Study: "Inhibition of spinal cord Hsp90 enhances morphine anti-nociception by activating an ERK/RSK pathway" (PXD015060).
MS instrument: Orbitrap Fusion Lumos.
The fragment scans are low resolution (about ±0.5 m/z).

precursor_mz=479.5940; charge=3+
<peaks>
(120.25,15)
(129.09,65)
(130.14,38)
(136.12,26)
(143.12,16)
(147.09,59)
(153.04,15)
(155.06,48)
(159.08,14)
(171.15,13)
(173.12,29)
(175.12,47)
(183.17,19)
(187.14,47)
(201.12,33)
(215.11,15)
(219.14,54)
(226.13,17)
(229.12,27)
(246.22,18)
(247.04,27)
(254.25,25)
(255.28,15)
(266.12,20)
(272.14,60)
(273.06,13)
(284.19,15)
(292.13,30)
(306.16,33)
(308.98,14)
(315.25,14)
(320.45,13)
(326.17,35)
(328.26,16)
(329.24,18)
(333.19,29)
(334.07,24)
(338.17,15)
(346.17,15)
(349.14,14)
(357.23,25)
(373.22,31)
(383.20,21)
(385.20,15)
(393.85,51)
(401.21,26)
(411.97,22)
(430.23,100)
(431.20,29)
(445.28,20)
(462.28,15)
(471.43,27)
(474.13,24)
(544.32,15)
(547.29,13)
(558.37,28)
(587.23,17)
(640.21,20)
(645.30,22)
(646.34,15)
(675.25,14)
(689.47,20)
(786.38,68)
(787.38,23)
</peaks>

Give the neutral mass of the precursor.
Neutral mass = 3 × (m/z − 1.00728) = 1435.760 Da.

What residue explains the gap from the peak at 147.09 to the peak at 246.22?
Delta = 99.13; match: valine (V) (residue mass 99.07).

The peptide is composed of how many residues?
Peptide length = 13 residues.

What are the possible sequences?
M[Oxidation]VSGFIPMKPSVK (confident)

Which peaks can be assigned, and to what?
129.09 y(1)-H2O
147.09 y(1)
219.14 a(2)
229.12 b(2)-H2O or y(2)-NH3
246.22 y(2)
247.04 b(2)
306.16 a(3)
326.17 b(6)++
333.19 y(3)
393.85 y(7)++
430.23 y(4)
431.20 y(4) iso1
558.37 y(5)
645.30 y(12)++
689.47 y(6)
786.38 y(7)
787.38 y(7) iso1

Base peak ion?
Identity of m/z 430.23: y(4) - the last 4 residues (PSVK), charge 1+.